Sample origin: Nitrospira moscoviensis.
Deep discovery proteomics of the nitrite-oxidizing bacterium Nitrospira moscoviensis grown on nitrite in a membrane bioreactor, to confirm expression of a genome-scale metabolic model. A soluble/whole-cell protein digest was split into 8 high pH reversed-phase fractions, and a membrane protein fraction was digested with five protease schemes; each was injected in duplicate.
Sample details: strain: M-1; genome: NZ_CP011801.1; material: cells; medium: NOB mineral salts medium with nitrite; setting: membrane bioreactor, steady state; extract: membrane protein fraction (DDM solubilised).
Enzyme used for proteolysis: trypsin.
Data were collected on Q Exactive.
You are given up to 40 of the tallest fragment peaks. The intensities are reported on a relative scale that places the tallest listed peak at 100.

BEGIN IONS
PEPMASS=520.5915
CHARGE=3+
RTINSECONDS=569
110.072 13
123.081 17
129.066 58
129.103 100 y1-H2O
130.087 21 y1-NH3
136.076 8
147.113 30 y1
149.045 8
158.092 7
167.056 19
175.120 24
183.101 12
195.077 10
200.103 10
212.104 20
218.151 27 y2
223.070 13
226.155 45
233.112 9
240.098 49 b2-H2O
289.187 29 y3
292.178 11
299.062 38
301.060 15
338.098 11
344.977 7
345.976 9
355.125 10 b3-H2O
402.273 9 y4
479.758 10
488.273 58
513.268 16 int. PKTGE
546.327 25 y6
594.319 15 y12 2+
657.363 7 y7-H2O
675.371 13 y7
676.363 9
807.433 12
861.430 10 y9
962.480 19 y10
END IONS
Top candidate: EQDPKTGEEGSIAAK
ID confidence: 99%
Next best: -
Modified residues: none
Chemical formula: C64H106N18O27
Calculated monoisotopic mass: 1558.7475 Da
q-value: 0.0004
Protein match: Putative Nitrite oxidoreductase, cytochrome c containing membrane subunit (NITMOv2_3640, A0A0K2GHE3)
Protein positions: 397-411
Protein's organism: Nitrospira moscoviensis
Observed mass: 1558.753 Da
Order taken from the database: E1-D3, P4-K5, G7-E8, G10-S11